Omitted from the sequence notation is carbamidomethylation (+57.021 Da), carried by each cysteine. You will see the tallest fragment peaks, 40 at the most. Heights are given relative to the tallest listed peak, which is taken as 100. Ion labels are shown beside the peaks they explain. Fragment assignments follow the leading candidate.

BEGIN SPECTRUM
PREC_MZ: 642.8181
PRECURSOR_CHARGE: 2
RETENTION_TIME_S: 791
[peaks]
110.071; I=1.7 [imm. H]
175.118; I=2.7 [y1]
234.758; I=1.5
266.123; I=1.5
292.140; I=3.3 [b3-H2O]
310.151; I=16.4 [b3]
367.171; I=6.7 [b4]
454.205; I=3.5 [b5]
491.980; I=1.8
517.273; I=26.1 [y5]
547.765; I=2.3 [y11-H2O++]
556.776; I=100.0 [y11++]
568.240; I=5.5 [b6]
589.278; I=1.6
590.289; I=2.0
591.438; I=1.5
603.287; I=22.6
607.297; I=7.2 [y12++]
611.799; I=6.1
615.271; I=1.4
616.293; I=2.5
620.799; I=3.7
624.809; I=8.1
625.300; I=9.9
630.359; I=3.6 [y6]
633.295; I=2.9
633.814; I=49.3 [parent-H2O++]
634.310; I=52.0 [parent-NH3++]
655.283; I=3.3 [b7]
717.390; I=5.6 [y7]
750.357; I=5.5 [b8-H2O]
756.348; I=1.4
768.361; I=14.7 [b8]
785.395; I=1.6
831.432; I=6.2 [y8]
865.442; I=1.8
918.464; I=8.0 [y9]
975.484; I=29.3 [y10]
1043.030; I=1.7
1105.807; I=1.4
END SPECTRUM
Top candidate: ATHGSNSLPSSAR
Conf.: 0.99
Mods: none; Explained intensity: 83%; Order not fixed by the main ion series: P9-A12

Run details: Ions fragmented via HCD. Sample: chemically synthesised peptides.